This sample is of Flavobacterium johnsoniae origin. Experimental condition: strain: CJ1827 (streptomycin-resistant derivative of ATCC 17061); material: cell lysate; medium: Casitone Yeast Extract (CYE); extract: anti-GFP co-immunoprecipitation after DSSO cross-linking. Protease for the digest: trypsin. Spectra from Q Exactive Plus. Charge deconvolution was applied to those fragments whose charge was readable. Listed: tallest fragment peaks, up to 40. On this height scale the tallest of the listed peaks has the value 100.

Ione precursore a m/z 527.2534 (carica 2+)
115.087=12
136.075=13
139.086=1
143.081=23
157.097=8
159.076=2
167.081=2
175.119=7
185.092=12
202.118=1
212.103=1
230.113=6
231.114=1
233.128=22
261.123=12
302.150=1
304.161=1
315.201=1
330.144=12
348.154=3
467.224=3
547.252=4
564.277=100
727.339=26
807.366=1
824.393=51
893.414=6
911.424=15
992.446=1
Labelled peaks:
mz,ion
175.119,y1 +R
304.161,y2 +E
467.224,y3 +Y
564.277,y4 +P
727.339,y5 +Y
824.393,y6 +P
911.424,y7 +S
143.081,b2 +AA
230.113,b3 +S
547.252,y4-NH3
807.366,y6-NH3
893.414,y7-H2O
212.103,b3-H2O
115.087,a2
202.118,a3
157.097,int(SP-CO)
159.076,int(AS)
167.081,int(SP-H2O)
185.092,int(SP)
233.128,int(PY-CO)
261.123,int(PY)
330.144,int(SPY-H2O)
348.154,int(SPY)
136.075,immonium Y
What it could be:
1. AASPYPYER [0.99]
Mods: none | Elemental formula: C48H68N12O15 | Precursor error: -0.4 ppm | Cleavages seen: 7 of 8 | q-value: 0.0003 | Protein: SusC-like TonB-dependent receptor (Fjoh_0403, A5FMY7) | Observed mass: 1052.492 Da